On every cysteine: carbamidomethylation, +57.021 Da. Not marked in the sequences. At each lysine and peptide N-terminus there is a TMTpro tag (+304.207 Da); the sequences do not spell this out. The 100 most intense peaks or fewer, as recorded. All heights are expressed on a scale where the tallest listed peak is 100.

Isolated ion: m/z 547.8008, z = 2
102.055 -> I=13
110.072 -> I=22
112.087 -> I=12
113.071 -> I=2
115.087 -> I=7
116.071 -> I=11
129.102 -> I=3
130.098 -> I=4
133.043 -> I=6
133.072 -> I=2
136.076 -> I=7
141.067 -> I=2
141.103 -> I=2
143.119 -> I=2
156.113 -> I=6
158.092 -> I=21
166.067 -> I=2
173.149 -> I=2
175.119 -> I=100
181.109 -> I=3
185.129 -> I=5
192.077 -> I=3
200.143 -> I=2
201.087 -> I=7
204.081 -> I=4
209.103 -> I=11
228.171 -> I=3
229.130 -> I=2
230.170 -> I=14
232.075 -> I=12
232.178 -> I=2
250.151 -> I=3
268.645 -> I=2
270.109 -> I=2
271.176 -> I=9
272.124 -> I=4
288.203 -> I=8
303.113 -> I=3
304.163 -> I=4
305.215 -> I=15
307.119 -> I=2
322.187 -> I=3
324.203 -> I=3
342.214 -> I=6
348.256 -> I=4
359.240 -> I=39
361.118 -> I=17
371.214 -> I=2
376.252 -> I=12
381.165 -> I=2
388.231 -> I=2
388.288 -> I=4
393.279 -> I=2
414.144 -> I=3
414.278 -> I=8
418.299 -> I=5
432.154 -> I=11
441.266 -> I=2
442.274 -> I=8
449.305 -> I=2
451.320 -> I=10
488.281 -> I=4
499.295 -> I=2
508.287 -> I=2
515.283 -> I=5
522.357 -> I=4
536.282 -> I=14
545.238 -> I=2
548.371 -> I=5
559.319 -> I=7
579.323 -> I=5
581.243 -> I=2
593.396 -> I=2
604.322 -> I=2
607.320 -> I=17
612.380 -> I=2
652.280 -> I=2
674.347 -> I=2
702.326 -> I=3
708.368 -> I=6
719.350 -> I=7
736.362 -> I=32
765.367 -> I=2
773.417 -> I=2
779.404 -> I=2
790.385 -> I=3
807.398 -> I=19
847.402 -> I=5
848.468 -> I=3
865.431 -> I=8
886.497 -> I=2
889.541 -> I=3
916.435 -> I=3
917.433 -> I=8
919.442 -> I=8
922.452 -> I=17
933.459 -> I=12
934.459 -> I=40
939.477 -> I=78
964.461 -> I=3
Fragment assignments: 175.119 y1+, 288.203 y2+, 359.240 y3+, 488.281 y4+, 559.319 y5+, 719.350 y6+, 376.252 b1+, 536.282 b2+, 607.320 b3+, 736.362 b4+, 807.398 b5+, 158.092 y1-NH3+, 271.176 y2-NH3+, 342.214 y3-NH3+, 702.326 y6-NH3+, 348.256 a1+, 508.287 a2+, 579.323 a3+, 708.368 a4+, 779.404 a5+, 272.124 internal AEA, 361.118 internal CAE, 432.154 internal CAEA, 102.055 immonium E, 112.087 immonium R-NH3, 133.043 immonium C(cam), 305.215 intact tag
Best hit: ACAEALR
Certainty: 0.99
Chemical formula: C39[13C]7H80N12[15N]2O14S
Calculated monoisotopic mass: 1093.5875 Da
Precursor mass error: -0.4 ppm
Cleavages seen: 6 of 6
Protein match: Protein ZNRD2 (ZNRD2, O60232)
Location: 186-192
Neutral mass: 1093.587 Da
Order taken from the database: none

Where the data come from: The material is from Homo sapiens. Sample details: strain: HepaRG. Digestion protease: trypsin.